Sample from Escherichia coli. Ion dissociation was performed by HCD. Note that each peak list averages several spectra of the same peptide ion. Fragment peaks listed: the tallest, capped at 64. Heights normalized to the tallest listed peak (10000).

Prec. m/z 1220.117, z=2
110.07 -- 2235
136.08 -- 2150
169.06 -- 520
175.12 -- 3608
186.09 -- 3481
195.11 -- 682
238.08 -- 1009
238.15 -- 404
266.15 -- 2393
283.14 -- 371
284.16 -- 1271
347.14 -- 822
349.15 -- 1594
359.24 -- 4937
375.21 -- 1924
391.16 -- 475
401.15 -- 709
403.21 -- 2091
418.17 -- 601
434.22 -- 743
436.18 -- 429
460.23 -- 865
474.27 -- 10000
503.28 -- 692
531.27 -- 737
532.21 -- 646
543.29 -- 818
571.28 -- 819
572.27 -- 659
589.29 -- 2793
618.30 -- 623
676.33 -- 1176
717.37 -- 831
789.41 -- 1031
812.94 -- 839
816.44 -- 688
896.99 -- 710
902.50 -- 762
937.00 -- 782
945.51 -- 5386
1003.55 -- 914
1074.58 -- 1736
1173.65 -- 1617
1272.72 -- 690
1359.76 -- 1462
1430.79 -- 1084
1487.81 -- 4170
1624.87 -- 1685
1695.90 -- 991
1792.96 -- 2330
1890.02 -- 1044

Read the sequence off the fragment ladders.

In neutral form, the 2+ precursor at m/z 1220.117 has a mass of 2438.219 Da.

y ladder, starting at 19.018 for water plus a proton, read from the C-terminus:
y1 175.12: +156.10 = R
y3 359.24: +184.12 = perhaps A + L/I (order unknown)
y4 474.27: +115.03 = D
y5 589.29: +115.02 = a mass that would fit D
y6 676.33: +87.04 = S
y7 789.41: +113.08 = L/I
y8 902.50: +113.09 = L/I
y9 1003.55: +101.05 = T
y10 1074.58: +71.03 = A
y11 1173.65: +99.07 = V
y12 1272.72: +99.07 = V
y13 1359.76: +87.04 = S
y14 1430.79: +71.03 = A
y15 1487.81: +57.02 = G
y16 1624.87: +137.06 = H
y17 1695.90: +71.03 = A
y18 1792.96: +97.06 = P
y19 1890.02: +97.06 = P
Mass difference, last y ion to MH+: 549.21 = an unread stretch

From the N-terminus, the b series, with one proton (1.007) as its origin:
b2 186.09: +185.08 = perhaps A + N, or G + Q (order unknown)
b3 349.15: +163.06 = Y
b4 436.18: +87.03 = S

Between the cleavages of b 436.18 and y 1890.02, by the precursor mass: 114.03 = N

Sequence with mass gaps: <gap 185.08>YSNPPAHGASVVATLLS<gap 115.02>D<gap 184.12>R. Leu and Ile weigh the same, so both are written L.

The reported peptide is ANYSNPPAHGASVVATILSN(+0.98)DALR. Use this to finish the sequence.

AN accounts for the 185.08 gap (calc. 185.080).
N(+0.98) accounts for the 115.02 gap (calc. 115.027).
AL accounts for the 184.12 gap (calc. 184.121).
Calculated mass 2438.219 Da; observed 2438.219 Da.

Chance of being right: 99%
Annotation: Imm-H (110.07); Imm-Y (136.08); b2-NH3 (169.06); y1 (175.12); b2 (186.09); internal PP (195.11); internal PPA (266.15); b3 (349.15); y3 (359.24); internal PPAH (403.21); b4-H2O (418.17); internal PAHGA (434.22); b4 (436.18); internal PPAHG (460.23); y4 (474.27); internal PPAHGA (531.27); b5-H2O (532.21); y5-H2O (571.28); y5-NH3 (572.27); y5 (589.29); y6 (676.33); y7 (789.41); y16^2 (812.94); y18^2 (896.99); y8 (902.50); y19-NH3^2 (937.00); y19^2 (945.51); y9 (1003.55); y10 (1074.58); y11 (1173.65); y12 (1272.72); y13 (1359.76); y14 (1430.79); y15 (1487.81); y16 (1624.87); y17 (1695.90); y18 (1792.96); y19 (1890.02)